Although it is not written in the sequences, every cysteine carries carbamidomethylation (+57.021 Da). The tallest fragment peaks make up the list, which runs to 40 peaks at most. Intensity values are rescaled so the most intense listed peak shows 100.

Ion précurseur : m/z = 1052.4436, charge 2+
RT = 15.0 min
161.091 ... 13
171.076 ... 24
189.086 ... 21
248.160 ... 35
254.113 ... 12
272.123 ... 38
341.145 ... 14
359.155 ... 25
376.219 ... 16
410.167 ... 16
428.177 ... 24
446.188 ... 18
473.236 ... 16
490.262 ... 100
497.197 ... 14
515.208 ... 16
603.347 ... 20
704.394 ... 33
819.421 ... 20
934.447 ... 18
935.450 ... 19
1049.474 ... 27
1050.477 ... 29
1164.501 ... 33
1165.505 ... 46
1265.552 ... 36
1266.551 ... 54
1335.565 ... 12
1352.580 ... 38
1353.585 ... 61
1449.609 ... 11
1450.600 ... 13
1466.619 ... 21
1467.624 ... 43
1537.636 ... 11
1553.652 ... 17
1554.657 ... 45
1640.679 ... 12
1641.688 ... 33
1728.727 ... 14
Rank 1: STTSSSSNSTDDDDTINQTK
Posterior probability: 99%
Molecular formula: C79H130N24O43 | Explained intensity: 77% | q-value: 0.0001 | Taxon: Pisum sativum | Measured neutral mass: 2102.873 Da
Ion assignments:
161.09  a2
171.08  b2-H2O
189.09  b2
248.16  y2
272.12  b3-H2O
359.16  b4-H2O
376.22  y3
446.19  b5-H2O
473.24  y4-NH3
490.26  y4
603.35  y5
704.39  y6
819.42  y7
934.45  y8
935.45  y8 13C
1049.47  y9
1050.48  y9 13C
1164.50  y10
1165.51  y10 13C
1265.55  y11
1266.55  y11 13C
1335.57  y12-NH3
1352.58  y12
1353.59  y12 13C
1449.61  y13-NH3
1450.60  y13-NH3 13C
1466.62  y13
1553.65  y14
1640.68  y15

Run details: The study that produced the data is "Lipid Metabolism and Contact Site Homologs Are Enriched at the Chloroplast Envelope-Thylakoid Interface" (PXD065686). Sample source (organism): Lathyrus oleraceus. Experimental condition: material: chloroplast membrane fraction; extract: sucrose gradient membrane fraction, in-gel tryptic digest. Proteolysis: trypsin. The experiment used Orbitrap Eclipse as its mass spectrometer.